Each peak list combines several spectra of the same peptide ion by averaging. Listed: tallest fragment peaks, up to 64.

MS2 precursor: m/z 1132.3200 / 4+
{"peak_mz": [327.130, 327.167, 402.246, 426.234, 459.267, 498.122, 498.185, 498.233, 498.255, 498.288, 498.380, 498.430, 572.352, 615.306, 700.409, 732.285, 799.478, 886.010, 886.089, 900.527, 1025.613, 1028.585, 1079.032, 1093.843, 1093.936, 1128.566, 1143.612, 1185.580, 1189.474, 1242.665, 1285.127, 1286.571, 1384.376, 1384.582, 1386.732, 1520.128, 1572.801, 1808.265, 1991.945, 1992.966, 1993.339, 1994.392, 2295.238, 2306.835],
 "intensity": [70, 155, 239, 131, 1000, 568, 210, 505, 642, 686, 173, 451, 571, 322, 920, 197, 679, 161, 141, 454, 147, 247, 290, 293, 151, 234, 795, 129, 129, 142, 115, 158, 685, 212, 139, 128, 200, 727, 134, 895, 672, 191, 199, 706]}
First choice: TAALADTTPTTVNGGTVHFKGEVVNAAC[+57.0215]AVDAGSVDQTVQLGQVR
Estimated probability: 0.90
PTMs: carbamidomethylation on C28 | Chemical formula: C191H313N57O68S | Intensity explained: 29% | Backbone bonds with an ion: 10 of 44 | Order not shown by the fragments: T1-V30, D31-A32, G33-V35, Q43-R45
Fragment annotation:
402.25	y3 +QVR
459.27	y4 +G
572.35	y5 +L
700.41	y6 +Q
799.48	y7 +V
900.53	y8 +T
1028.59	y9 +Q
1386.73	y13
1572.80	y15 +DA
1128.57	b35^3

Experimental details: The analysed material came from Escherichia coli. Acquired with HCD fragmentation.